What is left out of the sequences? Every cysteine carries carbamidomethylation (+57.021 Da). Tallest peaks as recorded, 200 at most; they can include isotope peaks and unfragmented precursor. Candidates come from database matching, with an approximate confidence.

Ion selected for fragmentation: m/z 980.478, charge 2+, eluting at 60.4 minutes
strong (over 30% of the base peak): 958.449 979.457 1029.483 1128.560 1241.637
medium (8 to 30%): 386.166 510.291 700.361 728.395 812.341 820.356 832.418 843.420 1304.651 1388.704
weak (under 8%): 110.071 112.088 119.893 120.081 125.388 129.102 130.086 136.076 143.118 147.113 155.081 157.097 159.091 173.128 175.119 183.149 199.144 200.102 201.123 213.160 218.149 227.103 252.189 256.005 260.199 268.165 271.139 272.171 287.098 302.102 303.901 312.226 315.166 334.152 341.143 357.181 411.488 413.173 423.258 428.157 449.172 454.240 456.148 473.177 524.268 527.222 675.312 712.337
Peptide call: VGNDWFLVAN[Deamidated]DFASYLK - 99%
Mods: deamidation on N10
Formula: C93H130N20O27
Precursor neutral mass: 1958.941 Da
Order taken from the database: V1-G2, F12-A13
Peak annotations:
ion	m/z
y1 +K	147.113
y2 +L	260.199
y3 +Y	423.258
y4 +S	510.291
y6 +FA	728.395
y7 +D	843.420
y8 +N[Deamidated]	958.449
y9 +A	1029.483
y10 +V	1128.560
y11 +L	1241.637
y12 +F	1388.704
b2 +VG	157.097
b3 +N	271.139
b4 +D	386.166
y1-NH3	130.086
a2	129.102
int. LV	213.160
int. GND	287.098
int. WF	334.152
int. GNDW	473.177
immonium F	120.081
immonium Y	136.076
immonium W	159.091

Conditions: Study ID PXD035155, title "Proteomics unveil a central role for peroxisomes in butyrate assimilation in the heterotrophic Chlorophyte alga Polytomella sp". Species: Polytomella sp. SAG 198.80. Sample details: strain: SAG 198.80; material: cells; medium: HAP medium with acetate (1 gC/L); time: exponential growth phase. Proteins were cut into peptides with trypsin. Instrument of acquisition: Q Exactive HF.